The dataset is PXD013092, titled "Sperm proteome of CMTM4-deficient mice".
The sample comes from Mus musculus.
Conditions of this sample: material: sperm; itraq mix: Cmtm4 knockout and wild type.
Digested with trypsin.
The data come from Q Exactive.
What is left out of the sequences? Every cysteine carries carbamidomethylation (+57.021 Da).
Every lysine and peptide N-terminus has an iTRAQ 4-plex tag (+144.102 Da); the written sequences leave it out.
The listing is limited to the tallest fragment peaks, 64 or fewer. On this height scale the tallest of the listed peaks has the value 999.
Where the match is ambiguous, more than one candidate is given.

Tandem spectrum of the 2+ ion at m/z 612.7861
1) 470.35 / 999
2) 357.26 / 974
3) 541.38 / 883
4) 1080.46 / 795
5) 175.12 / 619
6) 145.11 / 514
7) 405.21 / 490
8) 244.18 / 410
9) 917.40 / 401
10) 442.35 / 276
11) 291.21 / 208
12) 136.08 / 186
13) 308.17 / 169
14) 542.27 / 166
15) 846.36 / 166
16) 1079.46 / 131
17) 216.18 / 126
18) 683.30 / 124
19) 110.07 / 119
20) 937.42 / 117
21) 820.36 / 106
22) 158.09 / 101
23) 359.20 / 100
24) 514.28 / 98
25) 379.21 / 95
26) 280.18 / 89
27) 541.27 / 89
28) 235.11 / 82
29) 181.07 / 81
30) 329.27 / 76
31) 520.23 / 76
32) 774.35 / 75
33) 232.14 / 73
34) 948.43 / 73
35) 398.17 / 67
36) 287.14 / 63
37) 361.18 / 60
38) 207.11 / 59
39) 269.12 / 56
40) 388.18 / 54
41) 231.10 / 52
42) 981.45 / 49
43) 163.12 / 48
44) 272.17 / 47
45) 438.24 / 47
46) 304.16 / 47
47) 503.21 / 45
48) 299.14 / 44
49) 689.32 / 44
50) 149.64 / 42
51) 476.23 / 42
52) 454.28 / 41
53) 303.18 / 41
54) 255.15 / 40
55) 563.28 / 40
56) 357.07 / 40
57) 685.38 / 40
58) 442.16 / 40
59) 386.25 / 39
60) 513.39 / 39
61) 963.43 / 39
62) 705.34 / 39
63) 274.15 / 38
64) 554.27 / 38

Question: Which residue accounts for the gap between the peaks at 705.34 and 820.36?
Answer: Delta = 115.02; match: aspartate (D) (residue mass 115.03).

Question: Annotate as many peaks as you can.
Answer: y1 +R 175.12; y2 +E 304.16; y3 +T 405.21; y4 +D 520.23; y5 +Y 683.30; y6 +Y 846.36; y7 +A 917.40; b1 +Y 308.17; b2 +A 379.21; b3 +Y 542.27; b4 +Y 705.34; b5 +D 820.36; y1-NH3 158.09; y2-NH3 287.14; y3-NH3 388.18; y4-NH3 503.21; a1 280.18; a3 514.28; internal-AYY 398.17; internal-YYD 442.16; immonium Y 136.08; whole tag 145.11

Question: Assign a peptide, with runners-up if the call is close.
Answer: YAYYDTER
ID confidence: 0.99

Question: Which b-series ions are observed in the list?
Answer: b1, b2, b3, b4 and b5.

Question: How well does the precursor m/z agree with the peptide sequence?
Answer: The theoretical m/z is 612.7863, which gives an error of -0.3 ppm.

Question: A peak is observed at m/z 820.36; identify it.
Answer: m/z 820.36 represents b5, namely the first 5 residues (YAYYD), charge 1+.

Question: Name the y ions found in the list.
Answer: y1, y2, y3, y4, y5, y6 and y7.